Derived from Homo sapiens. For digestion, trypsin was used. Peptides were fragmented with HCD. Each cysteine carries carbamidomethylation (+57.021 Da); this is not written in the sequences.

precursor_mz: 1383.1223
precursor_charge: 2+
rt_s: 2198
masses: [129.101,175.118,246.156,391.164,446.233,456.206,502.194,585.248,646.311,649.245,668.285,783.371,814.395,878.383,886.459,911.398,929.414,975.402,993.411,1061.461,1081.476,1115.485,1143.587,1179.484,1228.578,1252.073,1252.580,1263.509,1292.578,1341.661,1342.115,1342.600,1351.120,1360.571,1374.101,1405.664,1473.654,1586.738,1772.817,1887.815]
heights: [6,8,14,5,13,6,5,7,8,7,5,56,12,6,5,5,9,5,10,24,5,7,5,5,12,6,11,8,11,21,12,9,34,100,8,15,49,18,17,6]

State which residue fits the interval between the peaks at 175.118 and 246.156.
The gap is 71.038, which matches alanine (A), residue mass 71.037.

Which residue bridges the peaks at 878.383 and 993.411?
Here the gap is 115.028, a match for aspartate (D) with its residue mass of 115.027.

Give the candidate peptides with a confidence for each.
M[Oxidation]DKEETKDWILPSDYDHAEAEAR
Chance of being right: 0.99
Runners-up: none

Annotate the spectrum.
y1	175.12
y2	246.16
b3	391.16
y4	446.23
b4-CH4SO	456.21
b4-H2O	502.19
b5-CH4SO	585.25
y6	646.31
b5	649.25
y7	783.37
b7-CH4SO	814.40
b7	878.38
b8-CH4SO	929.41
b8-H2O	975.40
b8	993.41
y9	1061.46
b9	1179.48
b10-CH4SO	1228.58
y21^2	1252.07
y21^2 M+1	1252.58
y11	1263.51
b10	1292.58
b11-CH4SO	1341.66
precursor-CH4SO^2	1351.12
y12	1360.57
precursor-H2O^2	1374.10
b11	1405.66
y13	1473.65
y14	1586.74
y15	1772.82

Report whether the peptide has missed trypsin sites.
2 left uncut: after K3 and K7.

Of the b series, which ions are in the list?
b3, b5, b7, b8, b9, b10 and b11.